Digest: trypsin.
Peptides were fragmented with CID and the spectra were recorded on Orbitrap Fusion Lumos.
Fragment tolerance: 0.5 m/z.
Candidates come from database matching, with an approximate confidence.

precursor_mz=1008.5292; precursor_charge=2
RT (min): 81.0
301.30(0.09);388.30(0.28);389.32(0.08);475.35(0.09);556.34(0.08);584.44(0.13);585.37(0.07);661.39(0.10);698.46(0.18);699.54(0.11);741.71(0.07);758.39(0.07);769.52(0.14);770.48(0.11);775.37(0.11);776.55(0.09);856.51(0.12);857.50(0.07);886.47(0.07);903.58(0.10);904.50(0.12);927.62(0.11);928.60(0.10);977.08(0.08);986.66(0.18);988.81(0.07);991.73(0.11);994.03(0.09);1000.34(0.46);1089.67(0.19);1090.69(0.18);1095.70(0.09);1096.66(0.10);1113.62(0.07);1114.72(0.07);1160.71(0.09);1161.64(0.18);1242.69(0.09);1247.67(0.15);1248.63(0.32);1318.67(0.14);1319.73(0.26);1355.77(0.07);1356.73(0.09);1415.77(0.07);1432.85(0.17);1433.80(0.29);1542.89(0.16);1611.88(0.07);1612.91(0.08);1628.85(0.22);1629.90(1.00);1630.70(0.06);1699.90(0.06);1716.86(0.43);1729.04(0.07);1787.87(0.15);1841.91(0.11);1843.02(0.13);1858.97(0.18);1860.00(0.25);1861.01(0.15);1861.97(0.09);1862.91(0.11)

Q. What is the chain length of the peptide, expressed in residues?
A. The peptide has 17 residues.

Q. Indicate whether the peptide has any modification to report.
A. Reportable modification: yes; a TMT 6/10/11-plex tag on the N-terminus.

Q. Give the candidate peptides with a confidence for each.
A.
  [TMT6plex]-ASPVNASASVQNWSVNR	99%

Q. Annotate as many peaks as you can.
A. 301.30 -> b1; 388.30 -> y3 or b2; 475.35 -> y4; 556.34 -> a4; 584.44 -> b4; 661.39 -> y5; 698.46 -> b5; 758.39 -> y6-NH3; 769.52 -> b6; 775.37 -> y6; 856.51 -> b7; 857.50 -> b7 13C; 886.47 -> y7-NH3; 903.58 -> y7; 927.62 -> b8; 1089.67 -> y9; 1095.70 -> b10-H2O; 1096.66 -> b10-NH3; 1113.62 -> b10; 1160.71 -> y10; 1247.67 -> y11; 1318.67 -> y12; 1355.77 -> b12; 1415.77 -> y13-NH3; 1432.85 -> y13; 1628.85 -> y15 or b14; 1699.90 -> a15; 1841.91 -> b16; 1843.02 -> b16 13C